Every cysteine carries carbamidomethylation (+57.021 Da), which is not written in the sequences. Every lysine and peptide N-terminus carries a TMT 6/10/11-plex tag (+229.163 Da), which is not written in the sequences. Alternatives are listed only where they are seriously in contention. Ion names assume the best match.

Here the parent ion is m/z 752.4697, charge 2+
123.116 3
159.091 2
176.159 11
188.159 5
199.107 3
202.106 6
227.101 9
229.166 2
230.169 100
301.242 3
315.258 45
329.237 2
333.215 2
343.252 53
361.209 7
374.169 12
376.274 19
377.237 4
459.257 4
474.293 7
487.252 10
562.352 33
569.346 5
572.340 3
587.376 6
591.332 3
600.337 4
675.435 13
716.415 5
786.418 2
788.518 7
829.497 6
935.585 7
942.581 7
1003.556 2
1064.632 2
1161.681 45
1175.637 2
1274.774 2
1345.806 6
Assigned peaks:
376.274,y1 +K
562.352,y2 +W
675.435,y3 +I
788.518,y4 +L
935.585,y5 +F
1064.632,y6 +E
1161.681,y7 +P
343.252,b1 +I
569.346,b3 +PE
716.415,b4 +F
829.497,b5 +L
942.581,b6 +I
572.340,y7-H2O++
315.258,a1
199.107,int. PE-CO
227.101,int. PE
374.169,int. PEF
487.252,int. PEFL
600.337,int. PEFLI
786.418,int. PEFLIW
159.091,imm. W
230.169,cleaved tag
Leading candidate: IPEFLIWK (confidence 99%)
PTMs: only the fixed ones; Chemical formula: C70[13C]8H120N12[15N]2O15; Calculated mass: 1502.9267 Da; Error: -1.2 ppm; Backbone bonds with an ion: 7 of 7; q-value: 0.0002; Taxon: Nematostella vectensis; Measured neutral mass: 1502.925 Da

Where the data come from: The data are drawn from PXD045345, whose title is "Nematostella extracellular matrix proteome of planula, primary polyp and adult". The sample derives from Nematostella vectensis. The sample: material: decellularized mesoglea (extracellular matrix). Protease: trypsin. Data were collected on Q Exactive.